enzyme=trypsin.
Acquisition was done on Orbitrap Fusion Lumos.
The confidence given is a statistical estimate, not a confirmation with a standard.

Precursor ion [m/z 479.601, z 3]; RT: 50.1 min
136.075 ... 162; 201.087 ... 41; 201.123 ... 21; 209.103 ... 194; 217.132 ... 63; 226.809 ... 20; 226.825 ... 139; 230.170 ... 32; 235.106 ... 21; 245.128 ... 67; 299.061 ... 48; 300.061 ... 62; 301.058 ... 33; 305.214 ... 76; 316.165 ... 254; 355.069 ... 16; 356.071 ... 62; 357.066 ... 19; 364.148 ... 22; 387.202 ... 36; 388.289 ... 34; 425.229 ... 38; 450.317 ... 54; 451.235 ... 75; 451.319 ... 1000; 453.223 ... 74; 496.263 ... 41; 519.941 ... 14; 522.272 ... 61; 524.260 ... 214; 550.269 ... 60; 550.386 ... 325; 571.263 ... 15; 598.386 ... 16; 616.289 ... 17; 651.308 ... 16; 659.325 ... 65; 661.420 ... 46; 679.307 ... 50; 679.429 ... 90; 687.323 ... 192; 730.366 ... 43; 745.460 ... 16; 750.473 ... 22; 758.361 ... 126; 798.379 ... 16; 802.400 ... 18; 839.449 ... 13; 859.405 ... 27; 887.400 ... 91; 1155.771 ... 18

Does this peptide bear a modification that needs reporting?
Yes. On the peptide: a TMTpro tag on K10.

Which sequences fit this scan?
AHPFAYAEVK[TMTpro] (confident, 99%)

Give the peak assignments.
y1: 451.319
y2: 550.386
y3: 679.429
y4: 750.473
b2: 209.103
b4: 453.223
b5: 524.260
b6: 687.323
b7: 758.361
b8: 887.400
y3-H2O: 661.420
a4: 425.229
a5: 496.263
a6: 659.325
a7: 730.366
a8: 859.405
internal-AE: 201.087
internal-PF-CO: 217.132
internal-AY: 235.106
internal-PF: 245.128
internal-PFA: 316.165
internal-YAE: 364.148
internal-PFAYA: 550.269
internal-PFAYAE: 679.307
immonium Y: 136.075
cleaved tag: 305.214

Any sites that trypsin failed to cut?
None were missed.

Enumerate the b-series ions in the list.
b2, b4, b5, b6, b7 and b8.

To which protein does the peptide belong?
Acyl-coenzyme A dehydrogenase (Bd2174, Q6ML47), residues 525 to 534.